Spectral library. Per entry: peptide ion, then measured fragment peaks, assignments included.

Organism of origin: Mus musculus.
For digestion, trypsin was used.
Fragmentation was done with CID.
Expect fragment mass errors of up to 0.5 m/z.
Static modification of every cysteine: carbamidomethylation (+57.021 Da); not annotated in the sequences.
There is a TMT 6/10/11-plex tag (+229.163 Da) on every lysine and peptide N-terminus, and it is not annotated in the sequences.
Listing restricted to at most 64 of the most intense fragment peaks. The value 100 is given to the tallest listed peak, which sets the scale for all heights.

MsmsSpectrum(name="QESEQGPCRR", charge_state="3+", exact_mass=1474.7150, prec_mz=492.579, mz=[888.39,831.50,756.34,739.21,704.32,703.25,702.23,685.18,675.36,660.38,651.45,629.25,628.21,623.84,574.24,571.24,559.62,556.18,488.22,487.07,483.86,483.14,482.49,480.64,478.56,477.61,475.15,474.21,471.30,469.72,468.99,463.08,462.20,460.04,459.18,457.75,457.05,456.24,451.83,444.85,443.67,440.22,431.24,427.34,425.85,387.29,378.60,376.21,369.77,358.18,352.28,348.60,343.19,333.26,323.35,314.72,294.74,286.14,278.84,269.83,264.90,230.23,199.13,175.13], intensity=[3,3,5,3,7,64,3,4,9,100,33,5,22,5,12,13,4,6,4,70,8,5,5,4,8,3,12,14,3,4,3,2,12,12,7,5,4,4,2,4,4,7,3,3,2,88,56,2,10,10,3,2,7,6,5,9,4,5,2,2,2,3,2,6], assignment=["b6","b5","","","b4 isotope","b4","","","a4","","b9++","y5-NH3 isotope","y5-NH3","","b3","y4-NH3","","","","","","","","","","","","y3-NH3","","","","","","","a2","","","","y7++","","","","","","","y6++","","","","b1","","","","","","y5-NH3++","","","","","","","","y1"])
Reliability: very high, 99%

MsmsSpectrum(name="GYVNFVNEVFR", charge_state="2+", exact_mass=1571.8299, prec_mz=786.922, mz=[1418.47,1417.47,1416.54,1415.50,1414.55,1399.46,1398.50,1343.45,1251.52,1152.48,1123.58,1104.48,1024.38,1023.37,949.53,948.69,926.47,910.32,909.41,892.13,889.30,872.33,850.34,842.66,837.52,818.03,810.19,805.45,779.04,778.07,775.92,774.06,771.08,770.16,769.38,767.34,766.69,765.88,764.26,763.27,761.27,760.25,759.21,758.33,756.83,752.67,751.66,745.68,744.81,737.03,723.64,686.14,664.16,663.23,627.78,626.52,624.93,624.15,576.59,549.17,450.16,437.06,422.33,421.30], intensity=[5,9,6,12,6,5,8,5,10,26,14,5,14,5,5,5,6,5,22,5,5,6,6,6,7,14,8,5,5,54,6,7,7,8,100,8,5,62,6,9,6,14,9,6,7,6,20,8,63,6,26,5,8,12,15,5,7,10,13,11,10,5,5,9], assignment=["","","","","","b10 isotope","b10","","b9","b8","y9","","y8","b7","","","","","b6","","","","","","","","b5","","","p-H2O++","","","","","","","","","y6 isotope","y6","","","","","","","","","","","","","","b4","","","","","","b3","b2","","","y3"])
Reliability: very high, 99%

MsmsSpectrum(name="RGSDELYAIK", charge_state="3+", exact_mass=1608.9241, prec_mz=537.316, mz=[1121.47,1050.33,966.54,965.49,887.38,873.34,870.38,836.39,774.16,757.28,728.57,727.82,726.71,724.42,723.31,690.84,645.21,626.61,617.81,603.67,590.31,561.26,560.25,559.46,547.24,532.74,531.26,530.10,528.76,528.13,525.80,525.15,523.25,522.33,521.16,519.58,517.38,516.37,515.65,512.01,510.95,509.21,490.31,489.28,488.05,486.72,484.72,446.72,444.25,443.59,430.21,387.76,377.24,376.28,373.86,343.34,323.89,323.22,287.17,274.81,274.15,235.16,230.15,207.15], intensity=[4,3,3,29,16,3,8,8,5,3,7,16,16,4,22,3,4,3,35,6,3,100,52,5,6,5,17,6,6,4,83,5,4,4,4,9,4,6,4,18,39,3,8,55,4,10,3,3,42,3,6,43,4,58,4,3,8,91,9,3,3,3,5,3], assignment=["b8","b7","y6 isotope","y6","b6","","b6-NH3","y5","b5","","","","","y4 isotope","y4","","b4","","b9++","","","b8++","y3","","","","p-H2O+++","b3","","","b7++","","","","","","","","","","","","y2 isotope","y2","","","","","b6++","","","b5++","y1 isotope","y1","","","","b4++","","","","","",""])
Reliability: very high, 99%